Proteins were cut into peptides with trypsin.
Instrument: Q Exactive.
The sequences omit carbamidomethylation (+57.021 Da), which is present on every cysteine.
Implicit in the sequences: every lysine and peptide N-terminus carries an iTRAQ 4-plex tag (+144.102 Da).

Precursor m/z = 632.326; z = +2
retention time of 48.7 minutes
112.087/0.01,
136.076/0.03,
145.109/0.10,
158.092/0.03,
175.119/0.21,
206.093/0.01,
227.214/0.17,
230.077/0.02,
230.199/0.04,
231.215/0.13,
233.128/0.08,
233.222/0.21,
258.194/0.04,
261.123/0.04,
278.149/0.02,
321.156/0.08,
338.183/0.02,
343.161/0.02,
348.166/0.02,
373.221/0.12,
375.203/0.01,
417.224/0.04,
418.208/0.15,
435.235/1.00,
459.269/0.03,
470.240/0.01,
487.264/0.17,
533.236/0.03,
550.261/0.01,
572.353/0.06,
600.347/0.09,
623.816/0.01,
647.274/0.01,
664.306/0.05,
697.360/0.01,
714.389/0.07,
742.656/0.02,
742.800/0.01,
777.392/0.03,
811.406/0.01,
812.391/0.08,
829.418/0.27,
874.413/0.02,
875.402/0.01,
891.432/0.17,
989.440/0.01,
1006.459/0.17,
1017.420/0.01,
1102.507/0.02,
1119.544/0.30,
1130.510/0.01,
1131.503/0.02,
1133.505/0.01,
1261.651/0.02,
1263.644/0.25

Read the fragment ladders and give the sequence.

Precursor neutral mass is 1262.637 Da (m/z 632.326, charge state 2+).

y series, read from the C-terminus, beginning at water plus a proton (19.018):
y1 175.119: +156.101 = R
y2 338.183: +163.064 = Y
y3 435.235: +97.052 = P
y4 550.261: +115.026 = D
y5 664.306: +114.045 = N
y6 777.392: +113.086 = L/I
y7 891.432: +114.040 = N
y8 1006.459: +115.027 = D
MH+ exceeds the last y ion by 257.19, corresponding to L/I with the terminal +144.10

b series, N-terminal end first, starting from the mass of a proton (1.007):
b1 258.194: +257.187 = L/I with the terminal +144.10
b2 373.221: +115.027 = D
b3 487.264: +114.043 = N
b4 600.347: +113.083 = L/I
b5 714.389: +114.042 = N
b6 829.418: +115.029 = D
Going from the last b ion to the whole peptide (MH+ minus water): 416.22 = a gap of unknown composition

Match: LDNLNDPYR, calculated mass 1262.638 Da. The mass differences alone cannot distinguish L from I.

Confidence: high, 99%
Labelled peaks: 175.12: y1 +R; 338.18: y2 +Y; 435.24: y3 +P; 550.26: y4 +D; 664.31: y5 +N; 777.39: y6 +L; 891.43: y7 +N; 1006.46: y8 +D; 258.19: b1 +L; 373.22: b2 +D; 487.26: b3 +N; 600.35: b4 +L; 714.39: b5 +N; 829.42: b6 +D; 158.09: y1-NH3; 321.16: y2-NH3; 417.22: y3-H2O; 418.21: y3-NH3; 533.24: y4-NH3; 647.27: y5-NH3; 874.41: y7-NH3; 989.44: y8-NH3; 470.24: b3-NH3; 697.36: b5-NH3; 811.41: b6-H2O; 812.39: b6-NH3; 230.20: a1; 459.27: a3; 572.35: a4; 623.82: parent-NH3++; 1263.64: parent; 230.08: internal-DN; 233.13: internal-PY-CO; 261.12: internal-PY; 343.16: internal-DNL; 112.09: imm. R-NH3; 136.08: imm. Y; 145.11: cleaved tag